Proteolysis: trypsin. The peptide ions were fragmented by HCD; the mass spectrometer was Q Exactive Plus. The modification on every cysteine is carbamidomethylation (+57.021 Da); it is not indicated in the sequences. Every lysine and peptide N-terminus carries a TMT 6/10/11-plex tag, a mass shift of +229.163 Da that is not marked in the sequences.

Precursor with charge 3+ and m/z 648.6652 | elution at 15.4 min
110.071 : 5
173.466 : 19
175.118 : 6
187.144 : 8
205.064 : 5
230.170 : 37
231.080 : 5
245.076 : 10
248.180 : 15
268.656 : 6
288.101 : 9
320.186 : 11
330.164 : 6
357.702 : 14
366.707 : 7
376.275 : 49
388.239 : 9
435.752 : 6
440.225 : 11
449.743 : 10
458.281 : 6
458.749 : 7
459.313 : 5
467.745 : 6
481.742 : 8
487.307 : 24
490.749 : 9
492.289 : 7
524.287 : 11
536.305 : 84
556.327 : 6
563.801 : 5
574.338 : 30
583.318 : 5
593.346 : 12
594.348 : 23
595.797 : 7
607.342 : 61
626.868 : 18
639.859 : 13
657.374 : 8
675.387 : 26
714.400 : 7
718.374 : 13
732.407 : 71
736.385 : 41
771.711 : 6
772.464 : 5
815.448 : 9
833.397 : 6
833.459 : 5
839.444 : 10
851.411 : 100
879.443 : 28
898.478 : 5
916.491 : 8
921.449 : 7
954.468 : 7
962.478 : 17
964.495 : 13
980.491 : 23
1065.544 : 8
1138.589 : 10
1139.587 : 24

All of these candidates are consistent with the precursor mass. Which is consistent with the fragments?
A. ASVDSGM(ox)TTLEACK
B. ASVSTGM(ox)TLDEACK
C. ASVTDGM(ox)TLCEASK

B, namely ASVSTGM(ox)TLDEACK.

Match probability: 99%
Ions assigned: 376.275 (y1+ +K), 536.305 (y2+ +C), 268.656 (y2++), 607.342 (y3+ +A), 736.385 (y4+ +E), 851.411 (y5+ +D), 964.495 (y6+ +L), 1065.544 (y7+ +T), 388.239 (b2+ +AS), 487.307 (b3+ +V), 574.338 (b4+ +S), 675.387 (b5+ +T), 732.407 (b6+ +G), 879.443 (b7+ +M(ox)), 980.491 (b8+ +T), 718.374 (y4-H2O+), 833.397 (y5-H2O+), 556.327 (b4-H2O+), 657.374 (b5-H2O+), 714.400 (b6-H2O+), 815.448 (b7-CH4SO+), 916.491 (b8-CH4SO+), 962.478 (b8-H2O+), 459.313 (a3+), 205.064 (internal-GM(ox)), 245.076 (internal-DE), 330.164 (internal-TLD), 230.170 (tag ion)